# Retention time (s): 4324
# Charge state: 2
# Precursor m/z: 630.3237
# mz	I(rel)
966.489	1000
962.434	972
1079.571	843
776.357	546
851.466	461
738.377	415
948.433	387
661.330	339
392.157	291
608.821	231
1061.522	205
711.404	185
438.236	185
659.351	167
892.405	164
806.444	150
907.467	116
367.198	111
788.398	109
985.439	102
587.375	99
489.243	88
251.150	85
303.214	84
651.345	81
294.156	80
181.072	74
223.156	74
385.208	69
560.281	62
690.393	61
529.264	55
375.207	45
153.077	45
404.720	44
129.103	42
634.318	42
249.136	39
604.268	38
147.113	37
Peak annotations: y1 +K 147.113 | y3 +GY 367.198 | y4 +A 438.236 | y6 +NV 651.345 | y7 +S 738.377 | y8 +L 851.466 | y9 +D 966.489 | y10 +L 1079.571 | b1 +[+43.0058]-H 181.072 | b2 +L 294.156 | y1-H2O 129.103 | y6-NH3 634.318 | a1 153.077
Peptide: [+43.0058]-HLDLSNVAGYK
Est. probability: 90%
Monoisotopic mass: 1258.6306 Da
Matched intensity: 42%
Bond coverage: 8 of 10
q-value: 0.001
From protein: Protein kinase C and casein kinase substrate in neurons protein 2 (PACSIN2, Q9UNF0)
Location: 254-264
Measured neutral mass: 1258.633 Da
Order not fixed by the main ion series: N6-V7, G9-Y10

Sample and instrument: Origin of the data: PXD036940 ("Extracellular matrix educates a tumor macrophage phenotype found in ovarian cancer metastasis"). In terms of species, the sample is from Homo sapiens. Experimental condition: clinical group: ovarian cancer metastasis; extract: ECM enrichment, urea solubilization, trypsin digest. Digestion protease: trypsin. Mass spectrometer used: Q Exactive.